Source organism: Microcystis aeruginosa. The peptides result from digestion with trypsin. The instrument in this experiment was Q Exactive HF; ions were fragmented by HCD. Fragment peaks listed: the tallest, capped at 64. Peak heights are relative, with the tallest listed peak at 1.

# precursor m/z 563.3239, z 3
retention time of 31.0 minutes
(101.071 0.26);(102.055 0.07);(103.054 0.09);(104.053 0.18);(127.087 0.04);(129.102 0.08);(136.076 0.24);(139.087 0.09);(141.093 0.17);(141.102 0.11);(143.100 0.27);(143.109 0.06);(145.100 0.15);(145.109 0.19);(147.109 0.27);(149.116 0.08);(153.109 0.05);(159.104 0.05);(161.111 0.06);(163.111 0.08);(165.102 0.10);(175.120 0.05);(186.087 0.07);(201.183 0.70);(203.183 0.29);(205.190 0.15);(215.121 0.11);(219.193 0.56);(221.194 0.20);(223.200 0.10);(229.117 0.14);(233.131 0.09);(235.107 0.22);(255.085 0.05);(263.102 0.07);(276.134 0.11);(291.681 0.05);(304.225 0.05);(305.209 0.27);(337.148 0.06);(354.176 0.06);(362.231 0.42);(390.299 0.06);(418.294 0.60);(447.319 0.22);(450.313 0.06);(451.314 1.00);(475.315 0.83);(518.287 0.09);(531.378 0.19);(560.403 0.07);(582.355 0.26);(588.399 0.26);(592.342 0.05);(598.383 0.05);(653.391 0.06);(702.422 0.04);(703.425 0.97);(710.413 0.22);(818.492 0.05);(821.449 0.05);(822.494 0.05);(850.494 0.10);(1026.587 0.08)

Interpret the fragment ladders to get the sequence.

Precursor m/z 563.3239, charge 3+, neutral mass 1686.950 Da.

Here is the y series, read from the C-terminus and starting from water plus a proton (19.018):
y1 451.314: +432.296 = K(+304.21)
y2 582.355: +131.041 = M
y3 653.391: +71.036 = A
y4 710.413: +57.022 = G
The whole peptide (MH+) lies 977.54 above the last y ion, matching a stretch of undetermined residues

From the N-terminus, the b series, with one proton (1.007) as its origin:
b1 362.231: +361.224 = G with the terminal +304.21
b2 475.315: +113.084 = L/I
b3 588.399: +113.084 = L/I
b4 703.425: +115.026 = D
b5 850.494: +147.069 = F

Across the two ladders, b 850.494 to the complement of y 710.413: 128.06 = Q

The matching sequence is (itraq8)-GLIDFQGAMK(itraq8), which has a calculated mass of 1686.959 Da. The ladders do not distinguish L from I.

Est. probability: 0.99
Ions assigned: 101.071 (Imm-Q), 104.053 (Imm-M), 291.681 (y2^2), 305.209 (cleaved tag), 362.231 (b1), 447.319 (a2), 451.314 (y1), 475.315 (b2), 560.403 (a3), 582.355 (y2), 588.399 (b3), 653.391 (y3), 703.425 (b4), 710.413 (y4), 821.449 (y5-NH3), 822.494 (a5), 850.494 (b5)